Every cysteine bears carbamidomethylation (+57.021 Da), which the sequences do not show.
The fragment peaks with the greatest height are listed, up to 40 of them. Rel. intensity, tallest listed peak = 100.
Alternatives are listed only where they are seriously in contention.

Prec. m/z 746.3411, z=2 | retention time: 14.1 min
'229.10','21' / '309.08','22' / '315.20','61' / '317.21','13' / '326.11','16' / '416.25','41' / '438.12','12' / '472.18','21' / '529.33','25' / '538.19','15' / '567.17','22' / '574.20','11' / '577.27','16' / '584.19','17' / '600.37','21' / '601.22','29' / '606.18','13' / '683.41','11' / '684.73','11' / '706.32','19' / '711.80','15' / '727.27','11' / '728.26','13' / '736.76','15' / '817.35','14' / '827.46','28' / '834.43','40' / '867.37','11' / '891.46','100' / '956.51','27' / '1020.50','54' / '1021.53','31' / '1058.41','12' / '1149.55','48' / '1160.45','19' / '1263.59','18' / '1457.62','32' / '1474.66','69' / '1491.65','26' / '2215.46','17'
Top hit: NNNEEGSM[+15.9949]ALTPAK (confidence 0.99)
Mods: oxidation on M8 | Precursor mass error: +0.4 ppm | Explained intensity: 62% | Bonds covered: 9 of 13 | Precursor neutral mass: 1490.668 Da | Order not shown by the fragments: S7-M8, P12-K14
Matched peaks:
mz,ion
229.10,b2+
315.20,y3+
326.11,b3-NH3+
416.25,y4+
472.18,b4+
529.33,y5+
584.19,b5-NH3+
600.37,y6+
601.22,b5+
683.41,y7-CH4SO+
727.27,b7-H2O+
728.26,b7-NH3+
827.46,y9-CH4SO+
834.43,y8+
891.46,y9+
956.51,y10-CH4SO+
1020.50,y10+
1058.41,b10-H2O+
1149.55,y11+
1160.45,b11-NH3+
1263.59,y12+

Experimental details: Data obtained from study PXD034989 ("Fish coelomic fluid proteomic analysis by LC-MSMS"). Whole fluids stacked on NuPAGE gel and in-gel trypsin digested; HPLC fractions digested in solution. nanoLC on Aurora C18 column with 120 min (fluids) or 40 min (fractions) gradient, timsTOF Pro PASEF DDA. The digestion used trypsin. Acquisition instrument: timsTOF Pro.